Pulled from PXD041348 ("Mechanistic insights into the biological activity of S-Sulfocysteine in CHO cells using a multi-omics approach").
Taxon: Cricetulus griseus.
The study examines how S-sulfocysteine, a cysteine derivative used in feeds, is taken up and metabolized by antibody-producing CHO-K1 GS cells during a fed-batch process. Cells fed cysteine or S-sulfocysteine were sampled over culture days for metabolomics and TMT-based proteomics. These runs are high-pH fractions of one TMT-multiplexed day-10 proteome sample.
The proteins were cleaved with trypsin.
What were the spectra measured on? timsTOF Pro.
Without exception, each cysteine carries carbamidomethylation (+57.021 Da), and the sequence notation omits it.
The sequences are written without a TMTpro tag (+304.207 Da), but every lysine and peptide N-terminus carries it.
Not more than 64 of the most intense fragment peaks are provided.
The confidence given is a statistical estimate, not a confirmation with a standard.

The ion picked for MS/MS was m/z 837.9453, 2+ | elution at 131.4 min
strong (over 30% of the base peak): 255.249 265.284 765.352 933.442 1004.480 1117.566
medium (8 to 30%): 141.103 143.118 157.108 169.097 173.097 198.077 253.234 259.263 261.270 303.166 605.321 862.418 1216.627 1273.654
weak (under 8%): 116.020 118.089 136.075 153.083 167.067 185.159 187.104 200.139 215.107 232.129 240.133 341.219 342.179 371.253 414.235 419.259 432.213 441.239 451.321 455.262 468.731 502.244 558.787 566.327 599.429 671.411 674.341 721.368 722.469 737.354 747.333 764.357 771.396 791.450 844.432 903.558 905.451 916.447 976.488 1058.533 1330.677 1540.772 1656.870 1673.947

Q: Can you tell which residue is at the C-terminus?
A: The residue is valine (V).

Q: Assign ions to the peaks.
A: 1004.48 is b7, 765.35 is b4, 933.44 is b6, 1117.57 is b8, 169.10 is int PA, 605.32 is b3, 141.10 is int PA-CO, 1216.63 is b9, 1273.65 is b10, 1330.68 is b11, 1540.77 is b13-NH3, 341.22 is int ALVG, 240.13 is int PAA, 737.35 is a4, 976.49 is a7, 232.13 is y2, 342.18 is int GGIN, 419.26 is b1, 905.45 is a6, 671.41 is y7

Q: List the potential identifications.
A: NGECPAALVGGINV [near certain]